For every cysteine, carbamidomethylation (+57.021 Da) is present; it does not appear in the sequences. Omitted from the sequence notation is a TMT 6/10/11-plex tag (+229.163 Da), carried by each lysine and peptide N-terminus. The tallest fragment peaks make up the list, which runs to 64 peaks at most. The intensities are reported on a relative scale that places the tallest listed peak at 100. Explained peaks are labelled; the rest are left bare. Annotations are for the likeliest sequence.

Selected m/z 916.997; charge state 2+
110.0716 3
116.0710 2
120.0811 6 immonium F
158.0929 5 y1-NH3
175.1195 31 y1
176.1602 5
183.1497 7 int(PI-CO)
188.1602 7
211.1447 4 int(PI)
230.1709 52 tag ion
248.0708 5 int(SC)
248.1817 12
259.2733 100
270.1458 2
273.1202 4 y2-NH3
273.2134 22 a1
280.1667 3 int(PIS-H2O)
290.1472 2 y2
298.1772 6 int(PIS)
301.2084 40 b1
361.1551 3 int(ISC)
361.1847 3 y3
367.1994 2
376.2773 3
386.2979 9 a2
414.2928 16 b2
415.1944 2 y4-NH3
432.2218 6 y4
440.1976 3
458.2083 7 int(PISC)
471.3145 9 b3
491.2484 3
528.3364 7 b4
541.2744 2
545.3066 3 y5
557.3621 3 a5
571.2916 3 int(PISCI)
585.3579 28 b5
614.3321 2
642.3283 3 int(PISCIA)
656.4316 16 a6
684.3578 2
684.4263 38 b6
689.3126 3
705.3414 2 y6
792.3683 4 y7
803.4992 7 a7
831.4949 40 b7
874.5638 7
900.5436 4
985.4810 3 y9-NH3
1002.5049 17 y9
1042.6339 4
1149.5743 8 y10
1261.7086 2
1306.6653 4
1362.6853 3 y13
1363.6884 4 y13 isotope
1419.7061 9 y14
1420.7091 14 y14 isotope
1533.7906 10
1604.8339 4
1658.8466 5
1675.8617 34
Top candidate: ALGGGVFPISCIAADR - 99%
From protein: Ornithine aminotransferase (rocD, P38021) | Order not fixed by the main ion series: P8-I9

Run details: Taxonomy: Bacillus subtilis PY79. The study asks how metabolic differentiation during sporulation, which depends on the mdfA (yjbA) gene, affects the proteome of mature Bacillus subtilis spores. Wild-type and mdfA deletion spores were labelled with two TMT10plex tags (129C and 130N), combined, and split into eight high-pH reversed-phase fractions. Sample conditions: strain: PY79; material: mature spores; extract: high pH reversed-phase peptide fraction; fraction: 6. The protein sample was treated with trypsin for digestion. The instrument used was Orbitrap Fusion.